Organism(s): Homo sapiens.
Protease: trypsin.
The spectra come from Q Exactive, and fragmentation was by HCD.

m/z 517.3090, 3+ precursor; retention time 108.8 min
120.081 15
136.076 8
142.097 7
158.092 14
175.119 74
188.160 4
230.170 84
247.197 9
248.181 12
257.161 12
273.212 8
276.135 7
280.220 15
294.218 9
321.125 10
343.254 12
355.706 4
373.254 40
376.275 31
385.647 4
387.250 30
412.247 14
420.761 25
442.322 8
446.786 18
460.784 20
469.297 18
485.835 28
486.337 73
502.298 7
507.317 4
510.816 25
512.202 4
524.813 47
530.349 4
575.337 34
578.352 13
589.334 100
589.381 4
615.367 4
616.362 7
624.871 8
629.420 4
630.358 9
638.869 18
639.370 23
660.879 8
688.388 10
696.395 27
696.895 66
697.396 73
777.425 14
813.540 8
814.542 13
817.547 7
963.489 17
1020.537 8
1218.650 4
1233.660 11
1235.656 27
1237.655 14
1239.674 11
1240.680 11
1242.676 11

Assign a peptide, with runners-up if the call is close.
  (tmt)-K(tmt)GEFQEVVR, 0.99

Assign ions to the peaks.
120.081 [imm(F)], 158.092 [y1-NH3], 175.119 [y1], 230.170 [intact tag], 257.161 [y2-NH3], 294.218 [b1^2], 373.254 [y3], 387.250 [b3^2], 460.784 [b4^2], 502.298 [y4], 524.813 [b5^2], 589.334 [b6^2], 630.358 [y5], 638.869 [b7^2], 639.370 [b7^2 iso1], 777.425 [y6], 963.489 [y8]

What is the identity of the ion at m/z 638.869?
m/z 638.869 is labelled b7^2, which refers to the first 7 residues (KGEFQEV), charge 2+.

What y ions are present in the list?
y1, y3, y4, y5, y6 and y8.